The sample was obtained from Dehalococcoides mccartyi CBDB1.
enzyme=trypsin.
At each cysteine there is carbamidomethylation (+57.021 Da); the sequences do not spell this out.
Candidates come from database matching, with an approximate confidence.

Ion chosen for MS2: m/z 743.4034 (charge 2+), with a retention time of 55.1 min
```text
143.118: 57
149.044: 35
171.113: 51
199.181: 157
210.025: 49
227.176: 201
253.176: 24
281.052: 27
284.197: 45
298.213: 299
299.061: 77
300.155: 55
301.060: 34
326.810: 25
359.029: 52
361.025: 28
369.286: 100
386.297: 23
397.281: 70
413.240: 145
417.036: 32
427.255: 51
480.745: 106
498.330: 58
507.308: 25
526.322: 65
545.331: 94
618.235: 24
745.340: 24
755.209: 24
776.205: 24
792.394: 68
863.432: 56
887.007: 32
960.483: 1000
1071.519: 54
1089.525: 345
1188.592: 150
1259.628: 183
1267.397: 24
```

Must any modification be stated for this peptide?
None.

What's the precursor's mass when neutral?
1484.792 Da, which is the difference m/z − 1.00728 multiplied by 2.

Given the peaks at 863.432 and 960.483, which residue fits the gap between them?
It works out to 97.051, which fits proline (P) (residue mass 97.053).

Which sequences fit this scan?
ILAVEPASCPSLTK
Probability: 99%

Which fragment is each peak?
143.118 int AV-CO, 171.113 int AV, 199.181 a2, 227.176 b2, 284.197 int LAV, 298.213 b3, 300.155 int AVE, 369.286 a4, 397.281 b4, 413.240 int LAVE, 480.745 y9++, 498.330 a5, 526.322 b5, 545.331 y5, 792.394 y7, 863.432 y8, 960.483 y9, 1071.519 y10-H2O, 1089.525 y10, 1188.592 y11, 1259.628 y12

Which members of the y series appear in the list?
y5, y7, y8, y9, y10, y11 and y12.

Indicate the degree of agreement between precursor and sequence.
Theoretical m/z 743.4027; mass error +0.9 ppm.